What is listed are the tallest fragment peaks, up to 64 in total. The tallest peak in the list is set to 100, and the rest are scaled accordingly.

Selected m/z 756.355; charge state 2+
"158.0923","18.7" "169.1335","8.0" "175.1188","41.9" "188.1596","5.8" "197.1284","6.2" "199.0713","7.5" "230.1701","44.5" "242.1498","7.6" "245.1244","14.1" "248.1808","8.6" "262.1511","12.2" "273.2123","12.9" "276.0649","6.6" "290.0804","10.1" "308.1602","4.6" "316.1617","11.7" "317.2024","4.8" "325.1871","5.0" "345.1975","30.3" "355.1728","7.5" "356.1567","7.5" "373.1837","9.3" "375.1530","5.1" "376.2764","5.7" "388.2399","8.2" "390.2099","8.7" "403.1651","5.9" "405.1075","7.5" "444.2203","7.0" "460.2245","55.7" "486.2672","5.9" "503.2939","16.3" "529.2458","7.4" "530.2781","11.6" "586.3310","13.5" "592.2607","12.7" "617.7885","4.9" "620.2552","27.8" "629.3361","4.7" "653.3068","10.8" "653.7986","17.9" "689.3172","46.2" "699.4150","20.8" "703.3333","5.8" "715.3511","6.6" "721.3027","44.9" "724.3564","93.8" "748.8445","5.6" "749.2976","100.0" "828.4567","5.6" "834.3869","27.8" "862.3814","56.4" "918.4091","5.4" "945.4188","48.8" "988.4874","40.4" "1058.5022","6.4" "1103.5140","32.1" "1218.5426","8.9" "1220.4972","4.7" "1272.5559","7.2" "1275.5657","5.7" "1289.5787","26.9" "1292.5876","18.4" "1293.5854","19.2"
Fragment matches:
y1 175.1188
y2 262.1511
y3 390.2099
y4 503.2939
b1 345.1975
b2 460.2245
b3 620.2552
b4 749.2976
b5 862.3814
y1-NH3 158.0923
y2-NH3 245.1244
y3-NH3 373.1837
y4-NH3 486.2672
y5-CH4SO 586.3310
y6-CH4SO 699.4150
y7-CH4SO 828.4567
y8-CH4SO 988.4874
y9-CH4SO 1103.5140
b6-CH4SO 945.4188
b7-CH4SO 1058.5022
a1 317.2024
a3 592.2607
a4 721.3027
a5 834.3869
p-CH4SO 2+ 724.3564
internal-C(+57.02)EL 403.1651
internal-DC(+57.02)E 405.1075
intact tag 230.1701
Assignment: (+229.16)-DDC(+57.02)ELM(+15.99)LQSR
Confidence: firm
Modified residues: a TMT 6/10/11-plex tag on the N-terminus, carbamidomethylation on C3 and oxidation on M6 | Molecular formula: C57[13C]4H103N16[15N]O23S2 | Theoretical neutral mass: 1510.6959 Da | Matched intensity: 70% | Bond coverage: 9 of 9 | Measured neutral mass: 1510.695 Da

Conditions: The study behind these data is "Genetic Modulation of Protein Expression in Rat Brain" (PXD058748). Sample origin: Rattus norvegicus. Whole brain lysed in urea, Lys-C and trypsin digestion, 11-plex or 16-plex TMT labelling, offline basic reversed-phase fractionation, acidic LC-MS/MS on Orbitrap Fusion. Recorded for this sample: material: whole brain. Protein digestion was performed with trypsin. For these measurements the instrument was Orbitrap Fusion and fragmentation was done by HCD.